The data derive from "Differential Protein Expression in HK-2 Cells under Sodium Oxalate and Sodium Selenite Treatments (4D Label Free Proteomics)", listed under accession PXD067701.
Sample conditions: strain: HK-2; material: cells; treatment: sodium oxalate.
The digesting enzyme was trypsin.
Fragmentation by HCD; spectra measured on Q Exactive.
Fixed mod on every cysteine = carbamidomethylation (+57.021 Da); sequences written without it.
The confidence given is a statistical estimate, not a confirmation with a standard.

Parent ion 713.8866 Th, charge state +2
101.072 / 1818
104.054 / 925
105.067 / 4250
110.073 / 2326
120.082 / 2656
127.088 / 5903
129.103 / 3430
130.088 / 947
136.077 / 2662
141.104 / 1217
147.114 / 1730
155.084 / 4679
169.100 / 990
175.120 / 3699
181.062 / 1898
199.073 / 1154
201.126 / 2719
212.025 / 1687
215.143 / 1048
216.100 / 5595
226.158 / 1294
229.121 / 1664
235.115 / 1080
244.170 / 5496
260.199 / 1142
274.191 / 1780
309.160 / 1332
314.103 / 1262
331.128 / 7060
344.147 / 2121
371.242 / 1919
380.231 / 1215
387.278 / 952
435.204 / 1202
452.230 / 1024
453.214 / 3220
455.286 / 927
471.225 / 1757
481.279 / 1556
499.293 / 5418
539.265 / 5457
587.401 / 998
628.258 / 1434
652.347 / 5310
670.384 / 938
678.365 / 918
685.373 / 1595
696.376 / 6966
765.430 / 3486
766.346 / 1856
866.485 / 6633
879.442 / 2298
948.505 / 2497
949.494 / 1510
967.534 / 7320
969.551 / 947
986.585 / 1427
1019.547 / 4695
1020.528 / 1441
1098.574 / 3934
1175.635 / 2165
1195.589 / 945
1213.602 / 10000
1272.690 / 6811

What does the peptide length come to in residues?
14 amino acid residues.

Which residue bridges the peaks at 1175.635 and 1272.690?
Observed 97.055, residue mass 97.053, matched to proline (P).

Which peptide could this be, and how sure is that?
* GPPGVASACQLLTR | firm, 99%

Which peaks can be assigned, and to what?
{"y1": 175.120, "y8": 948.505, "y9": 1019.547, "y11": 1175.635, "y12": 1272.690, "y13^2": 685.373, "b2": 155.084, "b4": 309.160, "y3-H2O": 371.242, "a2": 127.088, "immonium Q": 101.072}